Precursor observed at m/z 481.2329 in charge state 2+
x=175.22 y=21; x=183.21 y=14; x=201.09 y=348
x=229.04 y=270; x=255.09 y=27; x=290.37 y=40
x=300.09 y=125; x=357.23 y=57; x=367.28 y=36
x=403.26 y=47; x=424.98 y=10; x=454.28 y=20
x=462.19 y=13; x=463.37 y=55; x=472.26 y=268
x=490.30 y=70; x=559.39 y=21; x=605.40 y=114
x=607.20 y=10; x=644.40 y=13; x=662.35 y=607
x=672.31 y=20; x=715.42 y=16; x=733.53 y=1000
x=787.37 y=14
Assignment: DLAGDSLDR [very high, 99%]
Modified residues: none | Formula: C38H64N12O17 | Calculated mass: 960.4512 Da | Mass error: +0.0 ppm | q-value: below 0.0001 | Measured neutral mass: 960.451 Da
Assigned peaks:
m/z 175.22: y1
m/z 290.37: y2
m/z 403.26: y3
m/z 490.30: y4
m/z 605.40: y5
m/z 662.35: y6
m/z 733.53: y7
m/z 367.28: y7++
m/z 229.04: b2
m/z 300.09: b3
m/z 357.23: b4
m/z 559.39: b6
m/z 787.37: b8
m/z 454.28: b5-H2O
m/z 201.09: a2

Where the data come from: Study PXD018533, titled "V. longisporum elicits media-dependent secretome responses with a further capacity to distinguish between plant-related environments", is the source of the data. The sample analysed here came from Verticillium longisporum. Sample conditions: strain: Vl43; material: culture supernatant (exoproteome); medium: simulated xylem medium; time: 4 days in test medium after 4 days pre-culture. Peptides were produced with trypsin as the protease. MS2 spectra: CID, acquired on LTQ Orbitrap Velos. The fragment scans are low resolution (about ±0.5 m/z).